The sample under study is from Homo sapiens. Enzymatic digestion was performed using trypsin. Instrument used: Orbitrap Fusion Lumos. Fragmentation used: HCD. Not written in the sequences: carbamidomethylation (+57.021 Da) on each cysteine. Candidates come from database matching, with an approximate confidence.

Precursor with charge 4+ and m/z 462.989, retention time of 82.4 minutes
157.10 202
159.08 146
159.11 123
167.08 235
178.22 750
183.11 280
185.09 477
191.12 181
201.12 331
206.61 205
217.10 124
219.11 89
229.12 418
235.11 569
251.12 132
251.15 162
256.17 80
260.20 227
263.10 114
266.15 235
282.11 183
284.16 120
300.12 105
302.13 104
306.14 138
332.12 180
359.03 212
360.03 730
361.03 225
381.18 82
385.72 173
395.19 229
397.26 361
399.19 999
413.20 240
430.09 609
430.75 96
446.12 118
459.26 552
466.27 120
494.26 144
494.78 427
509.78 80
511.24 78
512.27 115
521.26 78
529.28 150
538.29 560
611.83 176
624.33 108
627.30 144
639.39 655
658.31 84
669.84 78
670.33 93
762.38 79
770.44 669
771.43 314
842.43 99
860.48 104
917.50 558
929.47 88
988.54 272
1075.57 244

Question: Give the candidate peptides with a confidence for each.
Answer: LDPSVDFSAFMK[GG]HLK [0.99]

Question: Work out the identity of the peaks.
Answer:
157.10  PS-CO internal
159.08  SA internal
167.08  PS-H2O internal
185.09  PS internal
191.12  AF-CO internal
201.12  a2
217.10  FS-H2O internal
219.11  AF internal
229.12  b2
235.11  FS internal
251.15  HL internal
260.20  y2
263.10  DF internal
266.15  PSV-H2O internal
282.11  DPS-H2O internal
284.16  PSV internal
300.12  DPS internal
302.13  SVD internal
306.14  FSA internal
385.72  y5^2+
395.19  b4-H2O
397.26  y3
399.19  DPSV internal
413.20  b4
459.26  y6^2+
494.26  b5-H2O
494.78  y7^2+
512.27  b5
529.28  y8-H2O^2+
538.29  y8^2+
611.83  y9^2+
624.33  MK[GG]HL internal
627.30  b6
639.39  y4
762.38  y12^2+
770.44  y5
917.50  y6
988.54  y7
1075.57  y8

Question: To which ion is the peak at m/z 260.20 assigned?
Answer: At m/z 260.20: y2, corresponding to the last 2 residues (LK), charge 1+.